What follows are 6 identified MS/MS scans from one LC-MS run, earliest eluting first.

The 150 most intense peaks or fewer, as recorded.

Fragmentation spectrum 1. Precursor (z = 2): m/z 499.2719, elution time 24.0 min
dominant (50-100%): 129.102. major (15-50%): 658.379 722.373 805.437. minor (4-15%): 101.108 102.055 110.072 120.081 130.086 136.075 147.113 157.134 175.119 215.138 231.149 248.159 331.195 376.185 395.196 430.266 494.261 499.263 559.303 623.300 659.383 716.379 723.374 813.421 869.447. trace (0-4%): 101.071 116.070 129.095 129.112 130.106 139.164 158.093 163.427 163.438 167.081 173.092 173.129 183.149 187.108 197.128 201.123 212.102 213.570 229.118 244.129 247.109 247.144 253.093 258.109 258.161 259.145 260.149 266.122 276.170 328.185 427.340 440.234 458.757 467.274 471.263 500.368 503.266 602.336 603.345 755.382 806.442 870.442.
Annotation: 147.113: y1, 248.159: y2, 395.196: y3, 494.261: y4, 623.300: y5, 722.373: y6, 869.447: y7, 276.170: b2, 129.102: y1-18, 130.086: y1-17, 331.195: y3-64, 430.266: y4-64, 559.303: y5-64, 658.379: y6-64, 805.437: y7-64, 258.161: b2-18, 259.145: b2-17, 244.129: b4-17(2+), 101.108: a1, 467.274: parent-64(2+), 328.185: int VEV, 376.185: int FVE, 102.055: imm. E, 120.081: imm. F, 130.106: y1-18+i, 659.383: y6-64+i, 723.374: y6+i, 806.442: y7-64+i
Peptide: KFVEVM(ox)TK
Probability: 0.99
Modifications: oxidation on M6
Chemical formula: C45H76N10O13S

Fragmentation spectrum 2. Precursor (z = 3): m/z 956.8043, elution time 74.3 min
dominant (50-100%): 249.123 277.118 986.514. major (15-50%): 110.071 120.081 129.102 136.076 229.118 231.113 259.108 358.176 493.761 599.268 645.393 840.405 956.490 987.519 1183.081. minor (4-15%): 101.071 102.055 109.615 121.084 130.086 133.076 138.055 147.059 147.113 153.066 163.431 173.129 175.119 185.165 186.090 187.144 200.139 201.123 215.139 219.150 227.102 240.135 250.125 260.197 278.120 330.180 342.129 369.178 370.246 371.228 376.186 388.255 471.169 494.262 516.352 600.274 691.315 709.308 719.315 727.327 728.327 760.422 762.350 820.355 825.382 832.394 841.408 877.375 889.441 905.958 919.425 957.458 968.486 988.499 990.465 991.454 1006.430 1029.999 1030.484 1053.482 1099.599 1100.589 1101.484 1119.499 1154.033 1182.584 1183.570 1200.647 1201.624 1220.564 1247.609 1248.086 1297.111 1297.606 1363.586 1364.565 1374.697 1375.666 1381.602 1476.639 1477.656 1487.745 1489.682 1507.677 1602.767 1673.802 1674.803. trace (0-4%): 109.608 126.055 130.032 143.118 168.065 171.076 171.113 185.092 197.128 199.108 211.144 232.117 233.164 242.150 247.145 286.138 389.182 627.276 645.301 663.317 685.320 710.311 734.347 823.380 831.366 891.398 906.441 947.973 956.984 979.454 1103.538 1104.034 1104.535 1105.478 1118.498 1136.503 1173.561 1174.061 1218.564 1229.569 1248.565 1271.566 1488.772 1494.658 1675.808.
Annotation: 147.113: y1, 260.197: y2, 388.255: y3, 516.352: y4, 645.393: y5, 760.422: y6, 986.514: y8, 493.761: y8(2+), 1099.599: y9, 1200.647: y10, 1374.697: y11, 905.958: y15(2+), 1029.999: y17(2+), 1103.538: y18(2+), 1182.584: y20(2+), 277.118: b2, 376.186: b3, 1381.602: b12, 691.315: b12(2+), 990.465: b17(2+), 129.102: y1-18, 130.086: y1-17, 370.246: y3-18, 371.228: y3-17, 1173.561: y20-18(2+), 259.108: b2-18, 358.176: b3-18, 1248.565: b11-18, 1363.586: b12-18, 102.055: a1, 249.123: a2, 187.144: int TL-28, 197.128: int TL-18, 199.108: int PE-28, 201.123: int VE-28, 211.144: int LP, 215.139: int TL, 219.150: int FV-28, 227.102: int PE, 229.118: int VE, 242.150: int QI, 247.145: int FV, 286.138: int VEG, 342.129: int PED, 471.169: int PEDE, 599.268: int PEDEK, 727.327: int PEDEKQ, 101.071: imm. Q, 110.071: imm. H, 120.081: imm. F, 121.084: imm. F+i, 250.125: a2+i, 278.120: b2+i, 494.262: y8(2+)+i, 600.274: int PEDEK+i, 728.327: int PEDEKQ+i, 987.519: y8+i, 1104.034: y18(2+)+i, 1104.535: y18(2+)+2i, 1174.061: y20-18(2+)+i, 1183.081: y20(2+)+i
Peptide: EFVEGTFTFHADLC[+71.0371]TLPEDEKQIK
Probability: 0.90

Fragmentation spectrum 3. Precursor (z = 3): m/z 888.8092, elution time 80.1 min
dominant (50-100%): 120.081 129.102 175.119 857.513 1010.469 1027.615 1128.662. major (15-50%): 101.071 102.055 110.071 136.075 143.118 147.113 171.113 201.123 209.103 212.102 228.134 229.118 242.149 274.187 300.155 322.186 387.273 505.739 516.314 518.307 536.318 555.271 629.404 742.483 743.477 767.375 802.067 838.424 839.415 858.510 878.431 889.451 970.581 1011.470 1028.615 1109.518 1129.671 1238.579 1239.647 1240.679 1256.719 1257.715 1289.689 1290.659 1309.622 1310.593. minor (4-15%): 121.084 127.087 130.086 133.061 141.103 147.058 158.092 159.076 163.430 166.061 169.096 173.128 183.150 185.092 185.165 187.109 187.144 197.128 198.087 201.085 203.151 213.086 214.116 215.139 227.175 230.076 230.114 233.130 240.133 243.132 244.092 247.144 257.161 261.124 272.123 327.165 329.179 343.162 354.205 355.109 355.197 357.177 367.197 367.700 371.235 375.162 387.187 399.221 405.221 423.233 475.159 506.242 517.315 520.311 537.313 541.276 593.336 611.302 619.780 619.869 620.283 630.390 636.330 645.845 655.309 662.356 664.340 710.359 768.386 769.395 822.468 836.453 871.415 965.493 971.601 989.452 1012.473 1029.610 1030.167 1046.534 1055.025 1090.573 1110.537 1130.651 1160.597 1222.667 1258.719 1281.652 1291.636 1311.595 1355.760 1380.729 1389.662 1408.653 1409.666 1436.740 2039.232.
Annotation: 175.119: y1, 274.187: y2, 387.273: y3, 516.314: y4, 629.404: y5, 742.483: y6, 857.513: y7, 970.581: y8, 1027.615: y9, 1128.662: y10, 1256.719: y11, 209.103: b2, 322.186: b3, 423.233: b4, 536.318: b5, 593.336: b6, 838.424: b8, 1010.469: b10, 505.739: b10(2+), 555.271: b11(2+), 1238.579: b12, 1309.622: b13, 655.309: b13(2+), 158.092: y1-17, 257.161: y2-17, 405.221: b4-18, 518.307: b5-18, 143.118: int LG-28, 159.076: int TG, 171.113: int LG, 187.144: int IT-28, 197.128: int IT-18, 201.085: int EA, 201.123: int VE-28, 212.102: int QT-18, 215.139: int IT, 227.175: int LL, 228.134: int VQ, 229.118: int VE, 230.114: int QT, 243.132: int LE, 244.092: int AGD, 272.123: int GDV, 300.155: int VEA, 329.179: int VQT, 343.162: int AGDV, 387.187: int TGLD, 399.221: int VEAV, 101.071: imm. Q, 102.055: imm. E, 110.071: imm. H, 506.242: b10(2+)+i, 517.315: y4+i, 858.510: y7+i, 1011.470: b10+i, 1012.473: b10+2i, 1028.615: y9+i, 1029.610: y9+2i, 1129.671: y10+i, 1257.715: y11+i, 1258.719: y11+2i
Peptide: AHITLGC[+71.0371]AGDVEAVQTGLDLLEIVR
Probability: 0.90

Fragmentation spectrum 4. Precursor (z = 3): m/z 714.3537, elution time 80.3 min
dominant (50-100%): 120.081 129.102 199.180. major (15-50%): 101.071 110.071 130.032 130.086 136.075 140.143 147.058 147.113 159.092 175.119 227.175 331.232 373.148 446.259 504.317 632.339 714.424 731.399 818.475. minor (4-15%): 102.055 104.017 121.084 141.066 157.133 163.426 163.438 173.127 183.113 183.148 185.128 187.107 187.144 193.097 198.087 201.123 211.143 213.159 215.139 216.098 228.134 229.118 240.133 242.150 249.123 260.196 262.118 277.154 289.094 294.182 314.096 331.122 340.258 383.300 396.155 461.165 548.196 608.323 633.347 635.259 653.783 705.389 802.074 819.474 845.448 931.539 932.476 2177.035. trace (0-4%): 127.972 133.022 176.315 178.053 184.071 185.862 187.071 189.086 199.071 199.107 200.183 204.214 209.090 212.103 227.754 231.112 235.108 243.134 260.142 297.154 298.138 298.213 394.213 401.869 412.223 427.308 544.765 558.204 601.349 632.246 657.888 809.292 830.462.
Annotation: 147.113: y1, 260.196: y2, 331.232: y3, 446.259: y4, 632.339: y5, 731.399: y6, 845.448: y7, 227.175: b2, 340.258: b3, 129.102: y1-18, 130.086: y1-17, 199.180: a2, 157.133: int LA-28, 185.128: int LA, 187.071: int DA, 242.150: int LAG, 262.118: int FN, 289.094: int NC[+71.0371], 298.213: int LLA, 373.148: int WDA, 120.081: imm. F, 136.075: imm. Y, 159.092: imm. W, 121.084: imm. F+i, 200.183: a2+i, 633.347: y5+i
Peptide: LLLAGYDDFNC[+71.0371]NVWDALK
Probability: 0.90
Protein: Guanine nucleotide binding protein (G protein), beta polypeptide 1 (GNB1, A0A0B8RZJ8)
Protein positions: 284-301

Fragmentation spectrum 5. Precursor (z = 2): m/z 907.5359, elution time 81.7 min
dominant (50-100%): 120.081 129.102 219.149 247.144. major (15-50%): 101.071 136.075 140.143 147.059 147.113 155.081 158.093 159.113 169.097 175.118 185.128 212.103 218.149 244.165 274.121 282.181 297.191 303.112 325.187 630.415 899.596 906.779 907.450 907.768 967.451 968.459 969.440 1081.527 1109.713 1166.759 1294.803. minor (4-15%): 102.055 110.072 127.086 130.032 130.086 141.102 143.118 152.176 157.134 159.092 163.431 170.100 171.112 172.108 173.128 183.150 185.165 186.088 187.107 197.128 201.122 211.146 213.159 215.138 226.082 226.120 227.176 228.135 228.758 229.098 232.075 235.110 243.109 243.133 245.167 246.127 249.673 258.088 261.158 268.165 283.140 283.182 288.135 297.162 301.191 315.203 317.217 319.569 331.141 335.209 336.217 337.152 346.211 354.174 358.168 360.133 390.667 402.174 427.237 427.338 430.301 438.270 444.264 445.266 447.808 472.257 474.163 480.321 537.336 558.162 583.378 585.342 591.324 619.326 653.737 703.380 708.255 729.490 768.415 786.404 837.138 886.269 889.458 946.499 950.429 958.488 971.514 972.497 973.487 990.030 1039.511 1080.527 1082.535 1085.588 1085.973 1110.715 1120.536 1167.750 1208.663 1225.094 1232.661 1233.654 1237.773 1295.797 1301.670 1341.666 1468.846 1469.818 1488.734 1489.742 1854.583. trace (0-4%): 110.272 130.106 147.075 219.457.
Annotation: 147.113: y1, 218.149: y2, 317.217: y3, 430.301: y4, 630.415: y6, 729.490: y7, 899.596: y9, 1109.713: y11, 1166.759: y12, 1237.773: y13, 1294.803: y14, 1468.846: y15, 247.144: b2, 346.211: b3, 972.497: b10, 1085.588: b11, 129.102: y1-18, 130.086: y1-17, 201.122: y2-17, 219.149: a2, 186.088: int GAG, 226.120: int AGP, 268.165: int GPI, 283.140: int GAGP, 303.112: int C[+71.0371]GA, 325.187: int GPIG, 331.141: int VC[+71.0371]G, 360.133: int C[+71.0371]GAG, 120.081: imm. F, 130.106: y1-18+i, 1110.715: y11+i, 1295.797: y14+i
Peptide: VFVC[+71.0371]GAGPIGLVSLLVAK
Probability: 0.90

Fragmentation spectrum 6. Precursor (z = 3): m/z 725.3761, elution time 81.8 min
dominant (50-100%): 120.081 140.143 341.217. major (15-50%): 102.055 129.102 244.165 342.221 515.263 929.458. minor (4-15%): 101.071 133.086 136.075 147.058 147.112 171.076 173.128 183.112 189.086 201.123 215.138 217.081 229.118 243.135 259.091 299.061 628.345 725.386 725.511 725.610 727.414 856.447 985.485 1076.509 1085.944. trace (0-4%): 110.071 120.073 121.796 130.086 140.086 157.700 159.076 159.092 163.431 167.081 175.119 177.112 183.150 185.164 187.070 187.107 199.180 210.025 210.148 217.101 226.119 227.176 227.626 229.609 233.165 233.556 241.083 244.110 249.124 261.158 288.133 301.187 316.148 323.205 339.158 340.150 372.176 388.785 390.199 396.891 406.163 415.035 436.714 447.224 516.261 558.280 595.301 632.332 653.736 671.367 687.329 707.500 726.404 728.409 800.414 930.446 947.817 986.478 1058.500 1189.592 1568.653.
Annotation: 147.112: y1, 244.165: y2, 341.217: y3, 515.263: y4, 628.345: y5, 727.414: y6, 856.447: y7, 985.485: y8, 217.081: b2, 316.148: b3, 558.280: b5, 671.367: b6, 800.414: b7, 929.458: b8, 1076.509: b9, 1189.592: b10, 595.301: b10(2+), 129.102: y1-18, 130.086: y1-17, 323.205: y3-18, 1058.500: b9-18, 189.086: a2, 201.123: int EV-28, 215.138: int IE-28, 229.118: int EV, 233.165: int FL-28, 241.083: int EE-18, 243.135: int IE, 259.091: int EE, 261.158: int FL, 372.176: int IEE, 390.199: int EFL, 102.055: imm. E, 120.081: imm. F, 342.221: y3+i, 516.261: y4+i
Peptide: TDVNKIEEFLEEVLC[+71.0371]PPK
Probability: 0.90
Protein: Chloride intracellular channel protein (CLIC4, A0A0B8RZN4)
Protein positions: 86-103

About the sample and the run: The specimen is from Sus scrofa domesticus. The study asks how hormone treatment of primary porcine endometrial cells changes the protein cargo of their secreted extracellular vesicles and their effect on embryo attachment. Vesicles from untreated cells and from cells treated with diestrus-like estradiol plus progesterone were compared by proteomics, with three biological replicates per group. The proteins had been digested by trypsin. Run on Q Exactive.